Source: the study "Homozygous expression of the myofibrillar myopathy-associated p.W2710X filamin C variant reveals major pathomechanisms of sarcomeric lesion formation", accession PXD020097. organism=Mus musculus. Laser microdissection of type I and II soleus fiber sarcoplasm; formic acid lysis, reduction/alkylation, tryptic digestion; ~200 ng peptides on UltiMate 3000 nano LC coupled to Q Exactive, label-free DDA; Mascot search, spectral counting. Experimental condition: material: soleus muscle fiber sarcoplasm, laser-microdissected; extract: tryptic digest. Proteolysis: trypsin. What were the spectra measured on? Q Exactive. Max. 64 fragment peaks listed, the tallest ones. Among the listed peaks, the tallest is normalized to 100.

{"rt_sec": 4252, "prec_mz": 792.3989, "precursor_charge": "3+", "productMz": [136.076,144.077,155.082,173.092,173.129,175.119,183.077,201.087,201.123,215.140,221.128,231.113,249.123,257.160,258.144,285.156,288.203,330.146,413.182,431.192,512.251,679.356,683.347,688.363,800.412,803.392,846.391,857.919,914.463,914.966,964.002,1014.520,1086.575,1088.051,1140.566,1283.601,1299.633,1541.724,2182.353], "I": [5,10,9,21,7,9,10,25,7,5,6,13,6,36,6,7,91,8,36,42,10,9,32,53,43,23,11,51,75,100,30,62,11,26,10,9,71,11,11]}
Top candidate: EAFTVIDQNRDGIIDK(fo)EDLR
Confidence in the match: more likely than not
Ion assignments: 175.119 (y1) | 288.203 (y2) | 688.363 (y5) | 803.392 (y6) | 1086.575 (y9) | 679.356 (y11++) | 800.412 (y13++) | 857.919 (y14++) | 914.463 (y15++) | 964.002 (y16++) | 1014.520 (y17++) | 1088.051 (y18++) | 201.087 (b2) | 183.077 (b2-H2O) | 330.146 (b3-H2O) | 431.192 (b4-H2O) | 173.092 (a2) | 173.129 (int. TV-CO) | 201.123 (int. TV) | 221.128 (int. FT-CO) | 231.113 (int. FT-H2O) | 249.123 (int. FT) | 914.966 (y15++ 13C)